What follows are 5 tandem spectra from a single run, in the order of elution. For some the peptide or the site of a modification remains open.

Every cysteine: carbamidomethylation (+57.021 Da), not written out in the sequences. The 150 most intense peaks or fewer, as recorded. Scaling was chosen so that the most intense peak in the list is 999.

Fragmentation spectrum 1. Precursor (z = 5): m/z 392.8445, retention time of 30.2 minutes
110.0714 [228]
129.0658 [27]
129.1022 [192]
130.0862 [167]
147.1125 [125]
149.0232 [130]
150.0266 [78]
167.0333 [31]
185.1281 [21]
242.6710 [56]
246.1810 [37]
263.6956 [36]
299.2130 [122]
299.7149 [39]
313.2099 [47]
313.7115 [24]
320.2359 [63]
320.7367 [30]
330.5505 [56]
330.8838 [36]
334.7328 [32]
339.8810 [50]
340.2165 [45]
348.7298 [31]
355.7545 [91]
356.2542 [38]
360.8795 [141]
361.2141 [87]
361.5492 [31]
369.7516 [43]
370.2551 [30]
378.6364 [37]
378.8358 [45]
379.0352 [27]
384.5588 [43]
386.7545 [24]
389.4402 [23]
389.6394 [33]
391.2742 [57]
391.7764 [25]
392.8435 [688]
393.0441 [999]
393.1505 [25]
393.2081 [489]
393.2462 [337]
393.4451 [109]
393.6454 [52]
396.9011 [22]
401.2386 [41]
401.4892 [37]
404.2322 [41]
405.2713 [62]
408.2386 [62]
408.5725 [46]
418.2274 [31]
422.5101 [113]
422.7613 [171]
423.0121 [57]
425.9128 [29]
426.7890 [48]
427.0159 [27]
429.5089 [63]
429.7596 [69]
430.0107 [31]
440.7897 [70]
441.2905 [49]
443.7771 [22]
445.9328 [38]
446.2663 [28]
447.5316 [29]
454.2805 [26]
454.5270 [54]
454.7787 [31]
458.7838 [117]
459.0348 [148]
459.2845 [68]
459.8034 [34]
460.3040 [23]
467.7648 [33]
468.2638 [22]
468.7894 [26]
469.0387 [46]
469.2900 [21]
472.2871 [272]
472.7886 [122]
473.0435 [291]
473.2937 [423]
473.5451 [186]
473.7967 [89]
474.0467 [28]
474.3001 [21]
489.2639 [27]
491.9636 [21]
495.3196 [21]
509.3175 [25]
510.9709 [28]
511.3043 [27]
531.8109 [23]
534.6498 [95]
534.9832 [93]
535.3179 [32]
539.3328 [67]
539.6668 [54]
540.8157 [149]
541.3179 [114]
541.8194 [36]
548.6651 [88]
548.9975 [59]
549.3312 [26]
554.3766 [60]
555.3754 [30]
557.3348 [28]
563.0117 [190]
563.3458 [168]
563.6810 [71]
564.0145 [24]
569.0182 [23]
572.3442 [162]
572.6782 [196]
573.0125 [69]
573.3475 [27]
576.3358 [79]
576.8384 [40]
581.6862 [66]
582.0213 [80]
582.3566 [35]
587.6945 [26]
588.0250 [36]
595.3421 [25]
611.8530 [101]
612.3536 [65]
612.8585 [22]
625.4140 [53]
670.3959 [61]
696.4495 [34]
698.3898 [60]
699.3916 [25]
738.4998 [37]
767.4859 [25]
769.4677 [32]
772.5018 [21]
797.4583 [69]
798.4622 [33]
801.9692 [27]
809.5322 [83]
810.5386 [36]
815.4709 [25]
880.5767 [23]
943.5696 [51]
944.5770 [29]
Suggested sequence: AGKRVLIAAHGNSLRGIVK, 99%
Mass error: +0.4 ppm
Intensity explained: 52%
Precursor neutral mass: 1959.186 Da
Residues whose order the peaks leave open: K3-L6, L14-G16
Fragment annotation: {"110.0714": "immonium H", "129.0658": "b2", "129.1022": "y1-18", "130.0862": "y1-17", "147.1125": "y1", "246.1810": "y2", "313.2099": "b6^2+", "313.7115": "b6^2+ isotope", "339.8810": "b10^3+", "340.2165": "b10^3+ isotope", "360.8795": "y10^3+", "361.2141": "y10^3+ isotope", "361.5492": "y10^3+ 2nd isotope", "369.7516": "b7^2+", "370.2551": "b7^2+ isotope", "378.6364": "y18^5+", "378.8358": "y18^5+ isotope", "379.0352": "y18^5+ 2nd isotope", "384.5588": "y11^3+", "386.7545": "y7^2+", "389.4402": "precursor-17^5+", "389.6394": "precursor-17^5+ isotope", "392.8435": "precursor^5+", "393.0441": "precursor^5+ isotope", "393.2462": "precursor^5+ 2nd isotope", "393.4451": "precursor^5+ 3rd isotope", "396.9011": "b12^3+", "405.2713": "b8^2+", "408.2386": "y12^3+", "408.5725": "y12^3+ isotope", "425.9128": "b13^3+", "440.7897": "b9^2+", "441.2905": "int. GKRV", "443.7771": "y8^2+", "445.9328": "y13^3+", "446.2663": "y13^3+ isotope", "472.2871": "y9^2+", "472.7886": "y9^2+ isotope", "509.3175": "b10^2+", "531.8109": "y10-18^2+", "534.6498": "b16^3+", "534.9832": "b16^3+ isotope", "535.3179": "b16^3+ 2nd isotope", "540.8157": "y10^2+", "541.3179": "y10^2+ isotope", "541.8194": "y10^2+ 2nd isotope", "572.3442": "b17^3+", "572.6782": "b17^3+ isotope", "573.0125": "b17^3+ 2nd isotope", "573.3475": "b17^3+ 3rd isotope", "576.3358": "y11^2+", "576.8384": "y11^2+ isotope", "611.8530": "y12^2+", "612.3536": "y12^2+ isotope", "612.8585": "y12^2+ 2nd isotope", "625.4140": "b6", "738.4998": "b7", "772.5018": "y7", "809.5322": "b8", "810.5386": "b8 isotope", "880.5767": "b9", "943.5696": "y9", "944.5770": "y9 isotope"}

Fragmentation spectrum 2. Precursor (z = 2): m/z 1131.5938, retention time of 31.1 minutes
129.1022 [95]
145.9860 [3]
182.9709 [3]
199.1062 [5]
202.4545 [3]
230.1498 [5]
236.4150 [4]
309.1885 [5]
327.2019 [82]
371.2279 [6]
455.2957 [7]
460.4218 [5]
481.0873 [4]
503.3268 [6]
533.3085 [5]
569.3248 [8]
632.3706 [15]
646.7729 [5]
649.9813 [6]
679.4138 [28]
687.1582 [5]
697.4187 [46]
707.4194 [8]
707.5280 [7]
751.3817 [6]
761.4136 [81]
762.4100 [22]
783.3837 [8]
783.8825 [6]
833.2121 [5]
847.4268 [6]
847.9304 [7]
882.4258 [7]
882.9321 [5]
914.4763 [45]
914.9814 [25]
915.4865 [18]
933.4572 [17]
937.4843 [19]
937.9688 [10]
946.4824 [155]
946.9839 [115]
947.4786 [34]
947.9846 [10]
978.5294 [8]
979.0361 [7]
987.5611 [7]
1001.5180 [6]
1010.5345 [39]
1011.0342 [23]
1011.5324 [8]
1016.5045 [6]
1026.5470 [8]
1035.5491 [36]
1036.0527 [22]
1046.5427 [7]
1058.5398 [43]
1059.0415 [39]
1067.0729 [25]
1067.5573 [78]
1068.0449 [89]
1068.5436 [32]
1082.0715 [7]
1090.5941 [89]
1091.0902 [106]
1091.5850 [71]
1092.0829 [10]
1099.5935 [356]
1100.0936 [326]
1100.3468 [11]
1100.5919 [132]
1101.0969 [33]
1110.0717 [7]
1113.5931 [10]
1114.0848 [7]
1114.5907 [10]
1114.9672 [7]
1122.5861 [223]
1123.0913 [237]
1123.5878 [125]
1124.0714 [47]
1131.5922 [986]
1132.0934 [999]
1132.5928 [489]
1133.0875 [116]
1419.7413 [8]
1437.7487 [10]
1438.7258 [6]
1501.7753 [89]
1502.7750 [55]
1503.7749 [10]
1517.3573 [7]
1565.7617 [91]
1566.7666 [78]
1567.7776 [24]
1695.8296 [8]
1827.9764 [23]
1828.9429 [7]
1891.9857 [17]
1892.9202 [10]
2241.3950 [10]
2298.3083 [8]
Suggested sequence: ELKPTKPM[Oxidation]QFLGDEETVRK, 99%
Mass error: +0.2 ppm
Intensity explained: 87%
Precursor neutral mass: 2261.173 Da
Residues whose order the peaks leave open: P4-T5, P7-F10, G12-D13, T16-R18
Fragment annotation: {"129.1022": "y1-18", "199.1062": "int. PT", "230.1498": "int. TK", "327.2019": "int. KPT", "371.2279": "b3", "455.2957": "int. KPTK", "503.3268": "y4", "569.3248": "b5", "632.3706": "y5", "679.4138": "b6-18", "697.4187": "b6", "751.3817": "b13^2+", "761.4136": "y6", "762.4100": "y6 isotope", "783.3837": "y13^2+", "783.8825": "y13^2+ isotope", "847.4268": "y14^2+", "847.9304": "y14^2+ isotope", "914.4763": "y16-64^2+", "914.9814": "y16-64^2+ isotope", "915.4865": "y16-64^2+ 2nd isotope", "933.4572": "y8", "937.4843": "y16-18^2+", "937.9688": "y16-17^2+", "946.4824": "y16^2+", "946.9839": "y16^2+ isotope", "947.4786": "y16^2+ 2nd isotope", "947.9846": "y16^2+ 3rd isotope", "978.5294": "y17-64^2+", "979.0361": "y17-64^2+ isotope", "1001.5180": "y17-18^2+", "1010.5345": "y17^2+", "1011.0342": "y17^2+ isotope", "1011.5324": "y17^2+ 2nd isotope", "1046.5427": "y9", "1058.5398": "b18^2+", "1059.0415": "b18^2+ isotope", "1067.0729": "y18^2+", "1099.5935": "precursor-64^2+", "1100.0936": "precursor-64^2+ isotope", "1100.5919": "precursor-64^2+ 2nd isotope", "1101.0969": "precursor-64^2+ 3rd isotope", "1122.5861": "precursor-18^2+", "1123.0913": "precursor-18^2+ isotope", "1123.5878": "precursor-18^2+ 2nd isotope", "1131.5922": "precursor^2+", "1132.0934": "precursor^2+ isotope", "1132.5928": "precursor^2+ 2nd isotope", "1133.0875": "precursor^2+ 3rd isotope", "1501.7753": "b13", "1502.7750": "b13 isotope", "1503.7749": "b13 2nd isotope", "1565.7617": "y13", "1566.7666": "y13 isotope", "1567.7776": "y13 2nd isotope", "1891.9857": "y16"}

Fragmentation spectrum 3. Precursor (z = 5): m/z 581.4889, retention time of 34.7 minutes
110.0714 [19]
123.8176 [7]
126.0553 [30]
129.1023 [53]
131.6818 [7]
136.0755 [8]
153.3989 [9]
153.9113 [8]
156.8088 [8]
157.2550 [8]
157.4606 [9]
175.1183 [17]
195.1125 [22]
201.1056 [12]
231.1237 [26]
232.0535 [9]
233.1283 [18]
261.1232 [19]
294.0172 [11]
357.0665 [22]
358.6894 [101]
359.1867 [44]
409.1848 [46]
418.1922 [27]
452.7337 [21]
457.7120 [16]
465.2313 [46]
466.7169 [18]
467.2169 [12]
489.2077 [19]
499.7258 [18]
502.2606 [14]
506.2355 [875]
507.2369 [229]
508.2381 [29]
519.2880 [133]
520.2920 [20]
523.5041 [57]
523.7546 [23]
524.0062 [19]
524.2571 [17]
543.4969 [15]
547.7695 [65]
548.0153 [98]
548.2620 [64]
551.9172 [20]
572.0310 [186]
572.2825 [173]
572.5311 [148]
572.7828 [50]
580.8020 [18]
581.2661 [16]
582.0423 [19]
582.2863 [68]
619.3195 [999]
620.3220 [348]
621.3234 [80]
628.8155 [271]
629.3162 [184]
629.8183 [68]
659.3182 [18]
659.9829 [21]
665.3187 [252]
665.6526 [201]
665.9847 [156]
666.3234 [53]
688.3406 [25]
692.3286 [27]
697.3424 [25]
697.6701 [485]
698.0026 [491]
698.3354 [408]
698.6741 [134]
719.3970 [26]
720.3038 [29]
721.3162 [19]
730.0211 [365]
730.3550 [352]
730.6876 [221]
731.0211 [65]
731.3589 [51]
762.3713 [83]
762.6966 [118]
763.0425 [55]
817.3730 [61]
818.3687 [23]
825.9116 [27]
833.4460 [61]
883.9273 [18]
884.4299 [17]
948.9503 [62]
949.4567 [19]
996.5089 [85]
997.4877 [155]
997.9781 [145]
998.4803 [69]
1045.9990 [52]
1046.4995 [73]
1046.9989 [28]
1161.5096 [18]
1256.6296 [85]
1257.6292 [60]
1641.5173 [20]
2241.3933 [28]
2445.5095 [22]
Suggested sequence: RSFDIPPPPMDEKHPYYNSISKER, 99%
Mass error: +0.3 ppm
Intensity explained: 76%
Precursor neutral mass: 2902.408 Da
Residues whose order the peaks leave open: R1-D4, M10-D11, E12-K13, P15-Y16, S19-I20, S21-E23
Fragment annotation: {"110.0714": "immonium H", "136.0755": "immonium Y", "175.1183": "y1", "195.1125": "int. PP", "233.1283": "int. PY-28", "261.1232": "int. PY", "358.6894": "b6^2+", "465.2313": "y11^3+", "489.2077": "b4-17", "502.2606": "y4-17", "506.2355": "b4", "507.2369": "b4 isotope", "508.2381": "b4 2nd isotope", "519.2880": "y4", "520.2920": "y4 isotope", "619.3195": "b5", "620.3220": "b5 isotope", "621.3234": "b5 2nd isotope", "628.8155": "y10^2+", "629.3162": "y10^2+ isotope", "629.8183": "y10^2+ 2nd isotope", "665.3187": "y16^3+", "665.6526": "y16^3+ isotope", "665.9847": "y16^3+ 2nd isotope", "666.3234": "y16^3+ 3rd isotope", "688.3406": "y11-18^2+", "697.3424": "y11^2+", "697.6701": "y17^3+", "698.0026": "y17^3+ isotope", "698.3354": "y17^3+ 2nd isotope", "698.6741": "y17^3+ 3rd isotope", "719.3970": "y6", "730.0211": "y18^3+", "730.3550": "y18^3+ isotope", "730.6876": "y18^3+ 2nd isotope", "731.0211": "y18^3+ 3rd isotope", "762.3713": "y19^3+", "825.9116": "y13^2+", "833.4460": "y7", "948.9503": "y15^2+", "949.4567": "y15^2+ isotope", "996.5089": "y8", "1045.9990": "y17^2+", "1046.4995": "y17^2+ isotope", "1046.9989": "y17^2+ 2nd isotope", "1256.6296": "y10", "1257.6292": "y10 isotope"}

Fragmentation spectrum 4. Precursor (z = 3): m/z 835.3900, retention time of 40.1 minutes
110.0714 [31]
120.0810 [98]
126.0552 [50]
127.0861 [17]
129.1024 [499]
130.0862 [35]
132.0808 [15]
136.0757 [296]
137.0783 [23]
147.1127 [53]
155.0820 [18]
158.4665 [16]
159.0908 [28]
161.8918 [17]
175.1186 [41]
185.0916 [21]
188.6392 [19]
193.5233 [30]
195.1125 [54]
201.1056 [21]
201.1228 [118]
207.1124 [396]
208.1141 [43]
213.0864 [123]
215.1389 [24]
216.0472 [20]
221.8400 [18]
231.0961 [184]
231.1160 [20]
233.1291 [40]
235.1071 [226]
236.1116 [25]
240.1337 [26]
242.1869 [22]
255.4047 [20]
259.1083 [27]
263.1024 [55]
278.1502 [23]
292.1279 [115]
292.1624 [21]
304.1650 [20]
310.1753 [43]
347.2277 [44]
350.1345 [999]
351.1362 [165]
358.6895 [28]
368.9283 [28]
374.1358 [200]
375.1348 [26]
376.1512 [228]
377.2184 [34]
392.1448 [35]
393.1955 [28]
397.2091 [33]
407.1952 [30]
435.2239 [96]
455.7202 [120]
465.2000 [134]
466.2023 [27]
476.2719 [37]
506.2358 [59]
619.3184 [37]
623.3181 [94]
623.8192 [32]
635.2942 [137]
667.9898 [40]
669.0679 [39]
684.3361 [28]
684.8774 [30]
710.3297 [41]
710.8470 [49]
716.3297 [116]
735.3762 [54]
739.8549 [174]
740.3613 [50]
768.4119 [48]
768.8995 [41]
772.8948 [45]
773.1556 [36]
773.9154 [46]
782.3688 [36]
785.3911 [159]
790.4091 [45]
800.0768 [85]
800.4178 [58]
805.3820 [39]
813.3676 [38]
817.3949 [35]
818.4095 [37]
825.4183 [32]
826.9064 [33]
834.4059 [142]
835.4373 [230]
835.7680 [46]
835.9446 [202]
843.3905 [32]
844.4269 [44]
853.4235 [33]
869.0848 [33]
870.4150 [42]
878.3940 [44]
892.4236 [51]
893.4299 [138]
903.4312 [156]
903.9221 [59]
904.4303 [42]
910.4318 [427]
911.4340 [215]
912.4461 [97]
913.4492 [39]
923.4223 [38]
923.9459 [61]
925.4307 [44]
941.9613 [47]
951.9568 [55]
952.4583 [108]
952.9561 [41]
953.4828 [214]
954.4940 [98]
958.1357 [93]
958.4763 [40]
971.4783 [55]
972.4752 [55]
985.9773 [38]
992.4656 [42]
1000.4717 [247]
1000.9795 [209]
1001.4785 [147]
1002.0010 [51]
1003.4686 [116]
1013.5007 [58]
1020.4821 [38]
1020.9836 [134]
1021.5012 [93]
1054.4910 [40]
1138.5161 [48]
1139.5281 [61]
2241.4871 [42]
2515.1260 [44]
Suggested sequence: [Acetyl]-SFDIPPPPMDEKHPYYNSISK, 90%
Mass error: -9.9 ppm
Intensity explained: 25%
Precursor neutral mass: 2503.148 Da
Residues whose order the peaks leave open: S1-D3, M9-H13, P14-S18, I19-S20
Fragment annotation: {"110.0714": "immonium H", "120.0810": "immonium F", "129.1024": "y1-18", "130.0862": "y1-17", "136.0757": "immonium Y", "137.0783": "immonium Y isotope", "147.1127": "y1", "259.1083": "b2-18", "347.2277": "y3", "374.1358": "b3-18", "392.1448": "b3", "893.4299": "b8", "903.4312": "y15^2+", "951.9568": "y16^2+", "952.4583": "y16^2+ isotope", "952.9561": "y16^2+ 2nd isotope", "953.4828": "y8-18", "954.4940": "y8-18 isotope", "971.4783": "y8", "972.4752": "y8 isotope", "1000.4717": "y17^2+", "1000.9795": "y17^2+ isotope", "1001.4785": "y17^2+ 2nd isotope"}

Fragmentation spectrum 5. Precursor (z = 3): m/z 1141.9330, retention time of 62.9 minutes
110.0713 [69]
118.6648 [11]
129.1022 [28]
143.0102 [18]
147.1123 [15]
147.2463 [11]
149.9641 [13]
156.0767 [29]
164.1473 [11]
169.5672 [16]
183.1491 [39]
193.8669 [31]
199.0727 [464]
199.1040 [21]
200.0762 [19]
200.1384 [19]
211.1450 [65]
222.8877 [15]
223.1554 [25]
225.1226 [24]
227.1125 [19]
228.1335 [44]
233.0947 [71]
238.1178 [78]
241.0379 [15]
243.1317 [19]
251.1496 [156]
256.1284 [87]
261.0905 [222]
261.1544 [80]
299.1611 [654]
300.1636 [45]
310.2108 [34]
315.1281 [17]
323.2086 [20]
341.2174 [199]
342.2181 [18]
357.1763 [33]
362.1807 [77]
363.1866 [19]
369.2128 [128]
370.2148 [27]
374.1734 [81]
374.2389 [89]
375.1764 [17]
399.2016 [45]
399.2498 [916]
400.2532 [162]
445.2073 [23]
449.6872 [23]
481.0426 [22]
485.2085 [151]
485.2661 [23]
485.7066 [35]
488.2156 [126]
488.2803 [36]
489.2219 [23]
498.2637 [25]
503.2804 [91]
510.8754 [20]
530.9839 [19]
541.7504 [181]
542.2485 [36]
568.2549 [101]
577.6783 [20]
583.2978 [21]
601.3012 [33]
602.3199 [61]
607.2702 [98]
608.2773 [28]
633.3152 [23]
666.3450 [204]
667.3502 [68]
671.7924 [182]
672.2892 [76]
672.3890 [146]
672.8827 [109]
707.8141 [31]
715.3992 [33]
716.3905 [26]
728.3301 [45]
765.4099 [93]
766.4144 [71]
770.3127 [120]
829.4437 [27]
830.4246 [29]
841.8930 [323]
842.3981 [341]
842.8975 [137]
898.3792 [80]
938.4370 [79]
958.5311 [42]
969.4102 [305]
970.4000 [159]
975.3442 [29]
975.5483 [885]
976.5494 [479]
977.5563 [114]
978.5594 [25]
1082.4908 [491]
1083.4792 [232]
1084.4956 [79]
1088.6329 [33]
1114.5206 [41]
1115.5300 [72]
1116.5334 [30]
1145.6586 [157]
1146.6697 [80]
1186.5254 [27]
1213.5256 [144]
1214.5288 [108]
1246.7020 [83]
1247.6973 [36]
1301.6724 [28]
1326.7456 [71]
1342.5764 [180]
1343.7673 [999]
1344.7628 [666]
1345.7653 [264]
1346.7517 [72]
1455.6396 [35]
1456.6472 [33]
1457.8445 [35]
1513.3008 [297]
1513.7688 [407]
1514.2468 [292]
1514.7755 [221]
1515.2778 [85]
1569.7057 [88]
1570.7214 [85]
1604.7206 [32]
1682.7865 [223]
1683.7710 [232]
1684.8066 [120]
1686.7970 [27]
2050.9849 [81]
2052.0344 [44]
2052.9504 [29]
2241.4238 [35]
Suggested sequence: GIVKHLEGMSDQ[Deamidated]AIMELNLPTGIPIVYELNK, 45% or GIVKHLEGMSDQAIMELN[Deamidated]LPTGIPIVYELNK, 45%
Precursor neutral mass: 3422.777 Da
Fragment annotation under the best match: {"110.0713": "immonium H", "129.1022": "y1-18", "147.1123": "y1", "238.1178": "int. PTG-18", "256.1284": "int. PTG", "261.1544": "y2", "310.2108": "int. PIV", "341.2174": "int. LNL", "342.2181": "int. LNL isotope", "357.1763": "int. ELN", "369.2128": "int. LPTG", "370.2148": "int. LPTG isotope", "374.1734": "int. IME", "374.2389": "y3", "375.1764": "int. IME isotope", "445.2073": "int. Q[Deamidated]AIM", "485.2661": "y4-18", "488.2156": "int. MELN", "488.2803": "y8^2+", "489.2219": "int. MELN isotope", "503.2804": "y4", "602.3199": "int. PIVYE", "666.3450": "y5", "667.3502": "y5 isotope", "672.3890": "y12^2+", "715.3992": "int. PIVYEL", "765.4099": "y6", "766.4144": "y6 isotope", "958.5311": "y8-17", "975.5483": "y8", "976.5494": "y8 isotope", "977.5563": "y8 2nd isotope", "978.5594": "y8 3rd isotope", "1088.6329": "y9", "1145.6586": "y10", "1146.6697": "y10 isotope", "1246.7020": "y11", "1247.6973": "y11 isotope", "1326.7456": "y12-17", "1343.7673": "y12", "1344.7628": "y12 isotope", "1345.7653": "y12 2nd isotope", "1513.7688": "y27^2+"}

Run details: This one is from Homo sapiens. For digestion, trypsin was used. Fragmentation by HCD.